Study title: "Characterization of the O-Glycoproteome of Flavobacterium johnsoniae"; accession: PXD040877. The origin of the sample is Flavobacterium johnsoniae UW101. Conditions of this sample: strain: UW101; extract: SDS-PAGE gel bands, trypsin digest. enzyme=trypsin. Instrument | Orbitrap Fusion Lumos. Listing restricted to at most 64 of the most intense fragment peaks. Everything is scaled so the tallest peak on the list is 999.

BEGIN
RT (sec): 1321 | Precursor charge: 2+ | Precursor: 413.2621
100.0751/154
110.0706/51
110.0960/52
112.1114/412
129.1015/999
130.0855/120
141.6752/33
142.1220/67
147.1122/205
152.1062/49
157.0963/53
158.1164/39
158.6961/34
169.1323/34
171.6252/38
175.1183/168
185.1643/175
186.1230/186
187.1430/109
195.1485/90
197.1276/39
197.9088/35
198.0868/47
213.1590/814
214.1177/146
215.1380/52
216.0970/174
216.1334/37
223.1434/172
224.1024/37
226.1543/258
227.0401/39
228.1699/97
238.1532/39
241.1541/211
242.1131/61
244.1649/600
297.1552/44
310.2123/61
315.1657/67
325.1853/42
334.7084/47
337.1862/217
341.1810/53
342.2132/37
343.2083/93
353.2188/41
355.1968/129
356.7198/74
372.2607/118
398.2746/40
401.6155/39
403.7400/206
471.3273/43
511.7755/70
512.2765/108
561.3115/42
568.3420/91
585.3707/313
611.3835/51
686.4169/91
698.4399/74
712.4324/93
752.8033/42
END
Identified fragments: 147.1122 (y1 +K); 244.1649 (y2 +P); 372.2607 (y3 +K); 471.3273 (y4 +V); 585.3707 (y5 +N); 686.4169 (y6 +T); 241.1541 (b2 +[Delta:H(2)C(2)]-IT); 355.1968 (b3 +N); 129.1015 (y1-H2O); 130.0855 (y1-NH3); 226.1543 (y2-H2O); 568.3420 (y5-NH3); 334.7084 (y6-H2O^2+); 223.1434 (b2-H2O); 337.1862 (b3-H2O); 112.1114 (a1); 213.1590 (a2); 186.1230 (NV-CO internal); 198.0868 (TN-H2O internal); 214.1177 (NV internal); 216.0970 (TN internal); 228.1699 (VK internal); 297.1552 (TNV-H2O internal); 315.1657 (TNV internal); 342.2132 (NVK internal)
Candidate: [Delta:H(2)C(2)]-ITNVKPK (prob. 80%)
Precursor neutral mass: 824.510 Da